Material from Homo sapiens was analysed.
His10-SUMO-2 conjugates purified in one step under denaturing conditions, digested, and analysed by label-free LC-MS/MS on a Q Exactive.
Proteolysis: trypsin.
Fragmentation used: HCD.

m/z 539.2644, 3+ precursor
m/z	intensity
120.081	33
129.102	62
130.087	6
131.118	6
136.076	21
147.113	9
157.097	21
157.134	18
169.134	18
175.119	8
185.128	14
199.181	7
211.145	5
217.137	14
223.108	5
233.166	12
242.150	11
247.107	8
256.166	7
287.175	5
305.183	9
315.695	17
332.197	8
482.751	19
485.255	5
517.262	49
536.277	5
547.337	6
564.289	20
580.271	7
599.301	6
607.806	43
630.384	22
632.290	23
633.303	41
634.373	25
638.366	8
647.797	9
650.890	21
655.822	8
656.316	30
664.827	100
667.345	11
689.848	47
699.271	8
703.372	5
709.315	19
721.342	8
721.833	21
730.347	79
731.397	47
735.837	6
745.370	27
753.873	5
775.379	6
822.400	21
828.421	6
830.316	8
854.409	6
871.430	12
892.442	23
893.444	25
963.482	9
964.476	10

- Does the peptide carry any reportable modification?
  Yes. On the peptide: carbamylation on the N-terminus.

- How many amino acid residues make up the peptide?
  Length: 13 residues.

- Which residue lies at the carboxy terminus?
  Arginine, symbol R.

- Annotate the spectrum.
    175.119 y1
  630.384 y4
  315.695 y4²⁺
  485.255 y7²⁺
  564.289 y9²⁺
  607.806 y10²⁺
  664.827 y11²⁺
  730.347 y12²⁺
  157.097 b1
  721.342 b12²⁺
  655.822 y11-H2O²⁺
  656.316 y11-NH3²⁺
  721.833 y12-NH3²⁺
  129.102 a1

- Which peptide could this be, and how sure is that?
  [Carbamyl]-LMNSGTSHDWRLR, 99%
Likely also present: LAFLDPDTGK (2+), giving y1 147.113, b2 185.128, y3 305.183, b3 332.197, y5 517.262, y6 632.290, y7 745.370, y8 892.442, y9 963.482